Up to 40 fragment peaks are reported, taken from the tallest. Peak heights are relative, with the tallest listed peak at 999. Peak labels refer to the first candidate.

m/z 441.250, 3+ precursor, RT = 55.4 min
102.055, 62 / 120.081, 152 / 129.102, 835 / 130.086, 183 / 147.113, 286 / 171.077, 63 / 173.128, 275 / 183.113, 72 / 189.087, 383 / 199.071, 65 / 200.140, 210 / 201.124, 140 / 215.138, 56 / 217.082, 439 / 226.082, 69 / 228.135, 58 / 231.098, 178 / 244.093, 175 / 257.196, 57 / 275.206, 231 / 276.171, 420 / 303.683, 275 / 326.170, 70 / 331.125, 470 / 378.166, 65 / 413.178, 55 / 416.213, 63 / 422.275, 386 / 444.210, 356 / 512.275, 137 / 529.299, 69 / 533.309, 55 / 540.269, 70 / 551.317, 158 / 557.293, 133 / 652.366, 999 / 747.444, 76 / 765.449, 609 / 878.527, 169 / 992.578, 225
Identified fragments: 147.113 y1, 275.206 y2, 422.275 y3, 551.317 y4, 652.366 y5, 765.449 y6, 878.527 y7, 992.578 y8, 201.124 b2, 444.210 b4, 557.293 b5, 129.102 y1-H2O, 130.086 y1-NH3, 257.196 y2-H2O, 533.309 y4-H2O, 747.444 y6-H2O, 183.113 b2-H2O, 540.269 b5-NH3, 173.128 a2, 416.213 a4, 529.299 a5, 189.087 int(SE-CO), 199.071 int(SE-H2O), 200.140 int(NL-CO), 215.138 int(LT), 217.082 int(SE), 226.082 int(EN-H2O), 228.135 int(NL), 231.098 int(TE), 244.093 int(EN), 276.171 int(FK), 331.125 int(SEN), 378.166 int(TEF), 102.055 immonium E, 120.081 immonium F
Rank 1: LSENLLTEFKK
Confidence: 0.99
Modifications: none | Theoretical neutral mass: 1320.7289 Da | Cleavages seen: 9 of 10 | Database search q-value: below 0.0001 | Protein: Pyrimidine-nucleoside phosphorylase (IGS65_002650, A0AAX1K3S3) | Neutral mass: 1320.728 Da | Residues the ladder does not order: L1-S2

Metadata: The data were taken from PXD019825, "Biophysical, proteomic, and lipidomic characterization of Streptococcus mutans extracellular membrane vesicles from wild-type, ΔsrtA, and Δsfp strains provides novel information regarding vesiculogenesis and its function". Origin (species): Streptococcus mutans serotype C. For digestion, trypsin was used. Instrument = Q Exactive HF.